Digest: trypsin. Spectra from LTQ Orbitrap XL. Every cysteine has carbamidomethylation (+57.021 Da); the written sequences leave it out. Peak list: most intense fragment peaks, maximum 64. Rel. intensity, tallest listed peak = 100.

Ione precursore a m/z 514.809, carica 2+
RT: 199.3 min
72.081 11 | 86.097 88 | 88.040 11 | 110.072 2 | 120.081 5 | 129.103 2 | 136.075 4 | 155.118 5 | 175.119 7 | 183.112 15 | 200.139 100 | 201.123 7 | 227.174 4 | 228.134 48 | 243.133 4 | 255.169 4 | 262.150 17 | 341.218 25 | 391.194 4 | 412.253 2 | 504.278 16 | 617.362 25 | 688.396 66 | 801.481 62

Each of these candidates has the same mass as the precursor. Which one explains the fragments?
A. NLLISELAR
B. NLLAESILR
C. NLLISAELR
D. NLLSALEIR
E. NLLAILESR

Best fit: E

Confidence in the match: secure, 99%
What each peak is:
200.139,a2
86.097,imm. L/I
688.396,y6
801.481,y7
228.134,b2
341.218,b3
617.362,y5
262.150,y2
504.278,y4
175.119,y1
391.194,y3
227.174,internal LL
243.133,internal LE
412.253,b4